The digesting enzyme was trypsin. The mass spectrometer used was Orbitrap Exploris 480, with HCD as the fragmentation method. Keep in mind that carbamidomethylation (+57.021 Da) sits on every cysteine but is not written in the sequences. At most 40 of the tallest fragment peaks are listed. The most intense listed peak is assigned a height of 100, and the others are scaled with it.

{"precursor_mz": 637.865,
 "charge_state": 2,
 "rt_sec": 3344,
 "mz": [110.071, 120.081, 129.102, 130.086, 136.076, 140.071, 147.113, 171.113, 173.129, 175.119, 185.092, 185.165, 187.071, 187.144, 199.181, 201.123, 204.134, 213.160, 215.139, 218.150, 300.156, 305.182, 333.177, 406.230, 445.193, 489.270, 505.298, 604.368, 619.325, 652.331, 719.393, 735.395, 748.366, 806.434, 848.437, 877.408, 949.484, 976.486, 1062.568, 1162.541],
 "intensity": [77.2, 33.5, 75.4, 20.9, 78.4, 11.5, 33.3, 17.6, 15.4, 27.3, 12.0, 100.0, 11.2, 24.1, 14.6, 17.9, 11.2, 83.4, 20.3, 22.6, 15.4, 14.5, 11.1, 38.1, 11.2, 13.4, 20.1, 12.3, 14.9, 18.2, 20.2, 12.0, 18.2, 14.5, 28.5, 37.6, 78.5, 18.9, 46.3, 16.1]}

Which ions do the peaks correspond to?
147.113 is y1 | 204.134 is y2 | 305.182 is y3 | 406.230 is y4 | 505.298 is y5 | 604.368 is y6 | 719.393 is y7 | 848.437 is y8 | 949.484 is y9 | 1062.568 is y10 | 213.160 is b2 | 129.102 is y1-H2O | 130.086 is y1-NH3 | 185.165 is a2 | 173.129 is internal-VT-CO | 187.144 is internal-IT-CO | 201.123 is internal-VT | 215.139 is internal-IT | 445.193 is internal-TEDV

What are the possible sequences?
VLITEDVVTTGK 0.99
Probable co-eluting peptide: LGEVEEAEMLR/2 at m/z 638.32, with 171.113 is b2 | 175.119 is y1 | 300.156 is b3 | 619.325 is y5 | 748.366 is y6 | 877.408 is y7 | 1162.541 is y10